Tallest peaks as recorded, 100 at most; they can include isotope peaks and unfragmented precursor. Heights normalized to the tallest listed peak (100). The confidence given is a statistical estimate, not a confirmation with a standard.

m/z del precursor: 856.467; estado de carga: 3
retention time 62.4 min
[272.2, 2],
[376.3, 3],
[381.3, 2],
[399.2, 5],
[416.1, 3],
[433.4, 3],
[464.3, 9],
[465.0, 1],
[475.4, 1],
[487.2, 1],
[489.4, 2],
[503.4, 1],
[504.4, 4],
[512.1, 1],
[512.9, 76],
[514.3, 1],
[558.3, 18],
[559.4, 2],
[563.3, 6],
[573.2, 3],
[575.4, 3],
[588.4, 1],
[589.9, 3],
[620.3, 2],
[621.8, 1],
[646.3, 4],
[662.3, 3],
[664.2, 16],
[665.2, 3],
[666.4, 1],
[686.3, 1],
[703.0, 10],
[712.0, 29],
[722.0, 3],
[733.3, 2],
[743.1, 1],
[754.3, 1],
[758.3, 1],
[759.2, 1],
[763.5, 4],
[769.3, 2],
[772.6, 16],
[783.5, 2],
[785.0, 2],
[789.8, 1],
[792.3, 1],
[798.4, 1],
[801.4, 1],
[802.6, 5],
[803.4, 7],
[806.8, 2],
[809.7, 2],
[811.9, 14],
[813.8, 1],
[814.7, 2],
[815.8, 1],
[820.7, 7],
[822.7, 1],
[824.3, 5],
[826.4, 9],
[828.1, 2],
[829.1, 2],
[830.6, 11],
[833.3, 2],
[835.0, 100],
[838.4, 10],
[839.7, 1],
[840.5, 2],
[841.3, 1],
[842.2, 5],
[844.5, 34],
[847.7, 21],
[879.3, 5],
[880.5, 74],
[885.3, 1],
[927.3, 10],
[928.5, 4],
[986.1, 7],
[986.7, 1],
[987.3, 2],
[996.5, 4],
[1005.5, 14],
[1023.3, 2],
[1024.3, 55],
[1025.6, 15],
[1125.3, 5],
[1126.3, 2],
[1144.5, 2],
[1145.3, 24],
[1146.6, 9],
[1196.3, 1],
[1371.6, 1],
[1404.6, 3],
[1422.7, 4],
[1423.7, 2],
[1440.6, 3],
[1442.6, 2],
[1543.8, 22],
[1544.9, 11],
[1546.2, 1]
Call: [TMT6plex]-GEAAPGPAPPAPEATPPPASAAGK[TMT6plex] (prob. 99%)
Modified residues: a TMT 6/10/11-plex tag on the N-terminus and a TMT 6/10/11-plex tag on K24; Formula: C109[13C]8H185N27[15N]2O35; Calculated mass: 2566.3797 Da; Intensity explained: 49%; Bond coverage: 13 of 23; Protein's organism: Homo sapiens; Observed mass: 2566.379 Da; Order not fixed by the main ion series: G1-A4, P5-A8, P9-A11, P12-A14
Ion assignments:
  376.3 y1
  433.4 y2
  464.3 y8++
  504.4 y3
  512.9 y9++
  558.3 b4 or y4-NH3
  563.3 y10++
  575.4 y4
  662.3 y5
  703.0 y13-H2O++
  712.0 y13++
  722.0 b14++
  733.3 y6
  763.5 b15-H2O++
  772.6 b15++
  811.9 b16-H2O++
  820.7 b16++
  830.6 y7
  844.5 y16++
  927.3 y8
  1005.5 y20++
  1024.3 y9
  1145.3 b11
  1422.7 y13
  1423.7 y13 iso1
  1543.8 b15
  1544.9 b15 iso1

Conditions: The sample derives from Homo sapiens. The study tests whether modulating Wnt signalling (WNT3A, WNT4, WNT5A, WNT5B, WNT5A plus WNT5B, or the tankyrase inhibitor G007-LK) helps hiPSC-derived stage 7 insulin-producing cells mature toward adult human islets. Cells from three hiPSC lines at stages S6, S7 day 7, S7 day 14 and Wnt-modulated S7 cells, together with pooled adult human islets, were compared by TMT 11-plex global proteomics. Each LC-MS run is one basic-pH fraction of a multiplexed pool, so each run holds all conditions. Sample conditions: run type: fraction series; material: hiPSC-derived pancreatic endocrine cells and adult pancreatic islets (mixed in TMT pool); extract: basic pH reversed-phase peptide fraction. Peptides were generated by digestion with trypsin. The peptide ions were fragmented by CID; the mass spectrometer was Orbitrap Fusion. Low-resolution MS/MS; allow 0.5 m/z on fragment masses.